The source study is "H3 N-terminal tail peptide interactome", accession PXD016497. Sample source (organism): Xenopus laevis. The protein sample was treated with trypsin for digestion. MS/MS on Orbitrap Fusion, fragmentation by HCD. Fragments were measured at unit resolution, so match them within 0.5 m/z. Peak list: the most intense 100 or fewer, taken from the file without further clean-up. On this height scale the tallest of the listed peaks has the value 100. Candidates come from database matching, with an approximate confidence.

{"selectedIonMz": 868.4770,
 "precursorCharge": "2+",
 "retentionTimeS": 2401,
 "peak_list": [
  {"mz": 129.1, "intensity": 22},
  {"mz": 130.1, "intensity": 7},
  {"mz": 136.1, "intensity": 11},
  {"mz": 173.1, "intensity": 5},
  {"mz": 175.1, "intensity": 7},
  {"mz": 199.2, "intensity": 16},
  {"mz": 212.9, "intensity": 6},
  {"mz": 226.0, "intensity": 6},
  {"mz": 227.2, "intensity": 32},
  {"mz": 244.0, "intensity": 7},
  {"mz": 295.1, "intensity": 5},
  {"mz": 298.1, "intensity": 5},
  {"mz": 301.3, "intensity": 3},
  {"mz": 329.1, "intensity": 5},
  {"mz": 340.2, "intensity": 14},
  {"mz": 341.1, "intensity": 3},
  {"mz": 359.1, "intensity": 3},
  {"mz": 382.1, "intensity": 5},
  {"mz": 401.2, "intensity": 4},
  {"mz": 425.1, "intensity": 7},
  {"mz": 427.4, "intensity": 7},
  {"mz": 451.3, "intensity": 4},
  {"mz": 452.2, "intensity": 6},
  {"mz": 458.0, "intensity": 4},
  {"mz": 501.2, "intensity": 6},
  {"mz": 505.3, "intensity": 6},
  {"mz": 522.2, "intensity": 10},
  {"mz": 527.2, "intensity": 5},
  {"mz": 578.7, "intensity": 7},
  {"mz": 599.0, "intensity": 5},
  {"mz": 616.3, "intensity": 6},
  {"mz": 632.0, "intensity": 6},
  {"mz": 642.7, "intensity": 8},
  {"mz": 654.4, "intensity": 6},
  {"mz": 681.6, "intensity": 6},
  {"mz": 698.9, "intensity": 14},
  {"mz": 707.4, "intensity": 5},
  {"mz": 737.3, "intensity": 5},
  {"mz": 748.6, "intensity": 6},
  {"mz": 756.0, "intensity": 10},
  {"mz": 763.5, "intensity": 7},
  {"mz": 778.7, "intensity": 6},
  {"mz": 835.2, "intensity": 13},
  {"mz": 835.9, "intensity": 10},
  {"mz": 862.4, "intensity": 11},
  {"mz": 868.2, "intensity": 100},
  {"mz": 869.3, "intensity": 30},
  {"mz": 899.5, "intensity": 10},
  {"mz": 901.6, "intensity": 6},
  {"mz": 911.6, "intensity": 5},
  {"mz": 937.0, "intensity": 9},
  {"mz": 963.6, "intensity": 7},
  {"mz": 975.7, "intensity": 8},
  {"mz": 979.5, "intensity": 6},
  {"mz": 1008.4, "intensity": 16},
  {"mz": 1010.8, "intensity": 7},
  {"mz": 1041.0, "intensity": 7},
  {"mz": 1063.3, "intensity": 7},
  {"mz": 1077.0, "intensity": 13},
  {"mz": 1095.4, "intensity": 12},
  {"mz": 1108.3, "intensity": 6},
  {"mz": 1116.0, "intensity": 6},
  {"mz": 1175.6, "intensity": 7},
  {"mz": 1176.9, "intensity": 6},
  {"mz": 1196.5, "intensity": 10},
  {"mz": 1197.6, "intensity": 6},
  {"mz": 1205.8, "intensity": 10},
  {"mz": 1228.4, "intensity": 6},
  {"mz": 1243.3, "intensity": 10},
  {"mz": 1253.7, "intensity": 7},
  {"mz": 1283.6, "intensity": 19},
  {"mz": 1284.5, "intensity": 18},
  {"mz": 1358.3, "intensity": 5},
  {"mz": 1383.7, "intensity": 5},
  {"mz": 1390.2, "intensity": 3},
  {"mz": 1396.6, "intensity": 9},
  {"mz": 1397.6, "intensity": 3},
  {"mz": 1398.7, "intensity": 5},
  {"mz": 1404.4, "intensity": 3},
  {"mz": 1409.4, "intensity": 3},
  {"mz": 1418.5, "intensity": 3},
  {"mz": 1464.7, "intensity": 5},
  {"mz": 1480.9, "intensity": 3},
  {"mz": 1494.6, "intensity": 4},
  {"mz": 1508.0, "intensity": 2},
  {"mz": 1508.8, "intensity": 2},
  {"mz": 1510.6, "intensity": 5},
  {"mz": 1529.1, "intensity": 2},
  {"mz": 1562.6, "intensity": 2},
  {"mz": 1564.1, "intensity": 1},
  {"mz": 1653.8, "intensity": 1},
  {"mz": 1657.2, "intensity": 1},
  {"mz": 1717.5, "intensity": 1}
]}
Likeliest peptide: LLIISTSPYNEKETK
Confidence in the match: 99%
Lower-ranked matches: none in contention
Modified residues: none | Formula: C78H130N18O26 | Precursor mass error: -0.5 ppm | Matched intensity: 29% | Bonds covered: 7 of 14 | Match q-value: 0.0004 | Measured neutral mass: 1734.939 Da
Annotated peaks: y4 505.3 | y8 1008.4 | y9 +S 1095.4 | y10 +T 1196.5 | y10^2 599.0 | y11 +S 1283.6 | y12 +I 1396.6 | y12^2 698.9 | b2 +LL 227.2 | b3 +I 340.2 | y1-18 129.1 | y3-18 359.1 | b5-18 522.2 | a2 199.2 | immonium Y 136.1 | y10 M+1 1197.6 | y11 M+1 1284.5 | y12 M+1 1397.6